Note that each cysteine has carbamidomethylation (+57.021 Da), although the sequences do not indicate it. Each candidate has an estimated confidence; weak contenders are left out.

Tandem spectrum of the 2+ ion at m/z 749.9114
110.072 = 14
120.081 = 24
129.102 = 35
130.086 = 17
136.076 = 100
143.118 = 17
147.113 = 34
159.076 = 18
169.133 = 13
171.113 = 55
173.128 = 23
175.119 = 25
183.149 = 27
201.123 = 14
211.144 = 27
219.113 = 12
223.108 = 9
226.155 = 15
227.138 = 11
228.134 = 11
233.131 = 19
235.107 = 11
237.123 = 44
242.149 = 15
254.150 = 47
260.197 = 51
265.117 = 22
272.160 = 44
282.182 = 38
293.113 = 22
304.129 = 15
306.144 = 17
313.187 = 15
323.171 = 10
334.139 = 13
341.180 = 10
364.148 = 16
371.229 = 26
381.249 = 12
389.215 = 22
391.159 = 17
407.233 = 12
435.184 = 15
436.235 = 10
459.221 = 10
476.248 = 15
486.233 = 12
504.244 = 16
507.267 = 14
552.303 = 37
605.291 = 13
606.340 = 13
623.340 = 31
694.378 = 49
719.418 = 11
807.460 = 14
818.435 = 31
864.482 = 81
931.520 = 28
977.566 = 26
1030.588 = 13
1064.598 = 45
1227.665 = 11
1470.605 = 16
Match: IGTYSLGIAAYELK - 99%
Matched intensity: 64%
Bonds covered: 11 of 13
Identified fragments: y1-H2O+ (129.102), y1-NH3+ (130.086), imm Y (136.076), a2+ (143.118), y1+ (147.113), int(GT) (159.076), b2+ (171.113), int(SL-CO) (173.128), int(SL) (201.123), int(AY) (235.107), int(TY-CO) (237.123), int(GIA) (242.149), b3-H2O+ (254.150), y2+ (260.197), int(TY) (265.117), b3+ (272.160), int(YE) (293.113), int(AAY) (306.144), int(GIAA) (313.187), int(AYE) (364.148), y3-H2O+ (371.229), int(AAYE) (435.184), b5-H2O+ (504.244), y4+ (552.303), y5+ (623.340), y6+ (694.378), y7+ (807.460), y8+ (864.482), y9+ (977.566), y10+ (1064.598), y11+ (1227.665)

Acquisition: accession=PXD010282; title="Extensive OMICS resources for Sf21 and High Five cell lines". Species listed for the study: Spodoptera frugiperda and Trichoplusia ni. Sample details: strain: Sf21; material: cells; extract: tryptic peptides, high pH reversed-phase prefractionated; method: MaxQuant Andromeda peak list, HCD FTMS. Enzymatic digestion was performed using trypsin. Where isotope peaks gave a fragment's charge, it was converted to its singly charged m/z.